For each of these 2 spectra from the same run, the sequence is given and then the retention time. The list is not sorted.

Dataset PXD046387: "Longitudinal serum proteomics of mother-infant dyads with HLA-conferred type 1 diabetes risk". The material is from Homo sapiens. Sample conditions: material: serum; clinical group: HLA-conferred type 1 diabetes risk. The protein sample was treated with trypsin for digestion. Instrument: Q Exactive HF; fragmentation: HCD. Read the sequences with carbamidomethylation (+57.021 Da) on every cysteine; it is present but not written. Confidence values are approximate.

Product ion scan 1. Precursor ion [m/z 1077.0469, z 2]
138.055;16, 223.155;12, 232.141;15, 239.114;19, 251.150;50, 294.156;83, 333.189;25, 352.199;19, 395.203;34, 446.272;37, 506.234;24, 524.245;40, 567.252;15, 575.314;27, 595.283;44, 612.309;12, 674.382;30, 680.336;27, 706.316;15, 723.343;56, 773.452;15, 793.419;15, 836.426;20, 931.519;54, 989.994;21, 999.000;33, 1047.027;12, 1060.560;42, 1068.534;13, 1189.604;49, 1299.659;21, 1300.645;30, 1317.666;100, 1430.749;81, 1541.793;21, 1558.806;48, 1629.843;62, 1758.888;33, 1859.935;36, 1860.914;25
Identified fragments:
mz,ion
232.14,y2
239.11,internal HT
294.16,b2
333.19,y3
395.20,b3
446.27,y4
506.23,b4-H2O
524.25,b4
575.31,y5
595.28,b5
674.38,y6
706.32,b6-NH3
723.34,b6
773.45,y7
836.43,b7
931.52,y9
989.99,b18++
999.00,y18++
1060.56,y10
1068.53,precursor-NH3++
1189.60,y11
1299.66,y12-H2O
1300.65,y12-NH3
1317.67,y12
1430.75,y13
1541.79,y14-NH3
1558.81,y14
1629.84,y15
1758.89,y16
1859.94,y17
Sequence: [Carbamyl]-LHTEAQIQEEGTVVELTGR
Confidence: 90%
Eluted at 29.7 min

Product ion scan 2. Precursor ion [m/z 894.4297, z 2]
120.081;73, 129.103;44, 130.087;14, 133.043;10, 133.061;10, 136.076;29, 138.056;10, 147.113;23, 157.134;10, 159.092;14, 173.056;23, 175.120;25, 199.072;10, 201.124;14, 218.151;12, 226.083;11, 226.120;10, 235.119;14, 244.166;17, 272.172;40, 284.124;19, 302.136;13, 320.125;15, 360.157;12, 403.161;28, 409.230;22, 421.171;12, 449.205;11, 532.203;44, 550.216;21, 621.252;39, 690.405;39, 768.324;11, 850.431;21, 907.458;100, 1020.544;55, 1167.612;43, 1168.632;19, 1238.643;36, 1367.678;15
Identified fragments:
mz,ion
120.08,F immonium
133.04,C(cam) immonium
173.06,b1
175.12,y1
235.12,internal HP
272.17,y2
284.12,internal TEA-H2O
302.14,internal TEA
320.13,b2
403.16,b3-H2O
409.23,y3
421.17,b3
449.21,internal FTEA
532.20,b4-H2O
550.22,b4
621.25,b5
690.41,y6
768.32,b6
850.43,y7
907.46,y8
1020.54,y9
1167.61,y10
1238.64,y11
1367.68,y12
Sequence: [Carbamyl]-EFTEAFLGCPAIHPR
Confidence: 90%
Eluted at 34.4 min